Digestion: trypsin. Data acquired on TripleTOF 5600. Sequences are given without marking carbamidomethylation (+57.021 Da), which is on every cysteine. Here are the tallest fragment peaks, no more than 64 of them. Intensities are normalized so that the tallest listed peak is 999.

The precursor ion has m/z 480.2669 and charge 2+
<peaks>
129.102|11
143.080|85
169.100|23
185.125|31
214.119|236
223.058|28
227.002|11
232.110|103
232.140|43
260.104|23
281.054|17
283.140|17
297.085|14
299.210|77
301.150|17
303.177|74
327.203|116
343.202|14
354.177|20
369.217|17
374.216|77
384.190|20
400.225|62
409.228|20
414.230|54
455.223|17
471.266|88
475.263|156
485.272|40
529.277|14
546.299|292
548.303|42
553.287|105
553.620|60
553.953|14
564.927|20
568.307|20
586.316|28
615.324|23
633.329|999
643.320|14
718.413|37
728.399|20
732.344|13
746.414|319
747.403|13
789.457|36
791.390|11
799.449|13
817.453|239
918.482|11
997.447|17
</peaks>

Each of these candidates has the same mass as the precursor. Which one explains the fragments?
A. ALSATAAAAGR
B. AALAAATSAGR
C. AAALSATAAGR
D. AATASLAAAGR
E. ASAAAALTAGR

Candidate C, AAALSATAAGR.

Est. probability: 99%
Ion assignments:
- 143.080: b2
- 214.119: b3
- 232.140: y2
- 299.210: a4
- 301.150: int TAAG
- 303.177: y3
- 327.203: b4
- 374.216: y4
- 400.225: y9-H2O^2
- 409.228: y9^2
- 414.230: b5
- 471.266: precursor-H2O^2
- 475.263: y5
- 485.272: b6
- 529.277: y6-NH3
- 546.299: y6
- 568.307: b7-H2O
- 586.316: b7
- 615.324: y7-H2O
- 633.329: y7
- 728.399: b9
- 746.414: y8
- 799.449: y9-H2O
- 817.453: y9